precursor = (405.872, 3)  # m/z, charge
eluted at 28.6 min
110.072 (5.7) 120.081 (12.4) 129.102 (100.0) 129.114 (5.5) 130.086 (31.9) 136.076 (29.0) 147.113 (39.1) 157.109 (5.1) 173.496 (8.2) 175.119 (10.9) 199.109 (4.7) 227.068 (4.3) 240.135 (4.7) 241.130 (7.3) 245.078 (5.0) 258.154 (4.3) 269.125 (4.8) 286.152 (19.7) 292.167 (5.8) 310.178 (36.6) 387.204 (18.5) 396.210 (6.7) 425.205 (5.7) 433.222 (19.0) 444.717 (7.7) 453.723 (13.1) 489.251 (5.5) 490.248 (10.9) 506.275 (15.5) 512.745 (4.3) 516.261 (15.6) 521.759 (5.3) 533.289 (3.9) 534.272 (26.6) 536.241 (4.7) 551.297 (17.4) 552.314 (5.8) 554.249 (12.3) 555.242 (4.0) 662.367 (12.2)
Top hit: REFTKEDYK
Probability: 0.99
Modified residues: none; Formula: C54H82N14O18; Calculated monoisotopic mass: 1214.5932 Da; Matched intensity: 81%; Bond coverage: 7 of 8; Source protein: UBX domain-containing protein 4 (UBXN4, Q92575); Species: Homo sapiens; Residues whose order the peaks leave open: R1-E2
Peak labels:
120.081 → immonium F
129.102 → y1-H2O
129.114 → a1
130.086 → y1-NH3
136.076 → immonium Y
147.113 → y1
227.068 → int(ED-H2O)
245.078 → int(ED)
269.125 → b2-NH3
286.152 → b2
292.167 → y2-H2O
310.178 → y2
387.204 → b6-H2O²⁺
396.210 → b6²⁺
425.205 → y3
433.222 → b3
444.717 → b7-H2O²⁺
453.723 → b7²⁺
506.275 → a4
516.261 → b4-H2O
534.272 → b4
536.241 → y4-H2O
554.249 → y4
662.367 → b5

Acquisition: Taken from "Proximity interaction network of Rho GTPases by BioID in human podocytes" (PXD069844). The sample was taken from Homo sapiens. Sample conditions: material: immortalized podocytes, streptavidin pulldown; treatment: BioID bait Cdc42; genotype: wild type. Digestion of the proteins employed trypsin. The measurements were made on Orbitrap Fusion.